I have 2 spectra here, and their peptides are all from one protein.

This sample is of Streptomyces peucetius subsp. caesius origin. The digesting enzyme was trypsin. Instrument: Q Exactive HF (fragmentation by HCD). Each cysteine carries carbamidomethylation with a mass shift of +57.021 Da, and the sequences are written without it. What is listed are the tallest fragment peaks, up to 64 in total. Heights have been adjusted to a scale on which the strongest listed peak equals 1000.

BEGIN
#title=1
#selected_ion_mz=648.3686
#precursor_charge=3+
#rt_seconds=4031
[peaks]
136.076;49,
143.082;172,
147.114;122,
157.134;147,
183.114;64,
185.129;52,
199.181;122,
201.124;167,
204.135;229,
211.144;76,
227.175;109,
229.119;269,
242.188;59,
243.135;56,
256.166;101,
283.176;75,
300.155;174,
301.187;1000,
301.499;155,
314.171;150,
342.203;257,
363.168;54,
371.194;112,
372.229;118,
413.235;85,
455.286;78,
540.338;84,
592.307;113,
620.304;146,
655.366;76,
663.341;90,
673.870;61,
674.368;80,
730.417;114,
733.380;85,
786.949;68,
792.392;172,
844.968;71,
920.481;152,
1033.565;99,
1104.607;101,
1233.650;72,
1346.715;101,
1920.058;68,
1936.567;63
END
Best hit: AALDLILEAIKEAGYAPGK 0.99
What each peak is:
136.076: imm(Y)
143.082: b2
147.114: y1
157.134: int. AL-CO
185.129: int. AL
199.181: int. LI-CO
201.124: int. LD-CO
204.135: y2
227.175: int. LI
229.119: int. LD
242.188: int. IK
243.135: int. LE
256.166: b3
283.176: y3-H2O
300.155: int. ALD
301.187: y3
314.171: int. LEA
342.203: int. LDL
363.168: int. AGYA
371.194: b4
372.229: y4
455.286: int. LDLI
592.307: y6
663.341: y7
673.870: y13^2
674.368: y13^2 M+1
730.417: y14^2
786.949: y15^2
792.392: y8
920.481: y9
1033.565: y10
1104.607: y11
1233.650: y12
1346.715: y13

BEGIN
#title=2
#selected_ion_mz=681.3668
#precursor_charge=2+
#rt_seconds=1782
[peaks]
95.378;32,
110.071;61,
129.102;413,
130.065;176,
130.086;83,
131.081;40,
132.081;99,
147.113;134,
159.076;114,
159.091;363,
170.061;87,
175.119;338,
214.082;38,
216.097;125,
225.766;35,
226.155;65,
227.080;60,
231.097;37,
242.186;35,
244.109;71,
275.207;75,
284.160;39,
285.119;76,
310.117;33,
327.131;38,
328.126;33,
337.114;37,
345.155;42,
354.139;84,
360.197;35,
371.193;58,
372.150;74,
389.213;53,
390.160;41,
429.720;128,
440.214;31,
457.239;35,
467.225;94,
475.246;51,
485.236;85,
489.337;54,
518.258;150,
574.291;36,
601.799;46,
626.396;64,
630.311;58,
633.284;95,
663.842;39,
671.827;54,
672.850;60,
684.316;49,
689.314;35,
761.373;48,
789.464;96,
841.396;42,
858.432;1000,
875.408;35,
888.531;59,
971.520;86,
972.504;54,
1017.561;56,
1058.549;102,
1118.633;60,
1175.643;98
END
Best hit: WGTEVYHTLKK 0.99
What each peak is:
110.071: imm(H)
129.102: y1-H2O
130.086: y1-NH3
147.113: y1
159.091: imm(W)
244.109: b2
275.207: y2
345.155: b3
489.337: y4
626.396: y5
672.850: precursor-NH3^2
789.464: y6
888.531: y7
1017.561: y8
1118.633: y9
1175.643: y10

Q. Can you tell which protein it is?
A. Enolase (eno, A0ABY6I711).

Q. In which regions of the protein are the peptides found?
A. WGTEVYHTLKK (183-193), AALDLILEAIKEAGYAPGK (219-237).

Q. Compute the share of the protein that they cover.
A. Covered: 30 of 430 residues = 7%.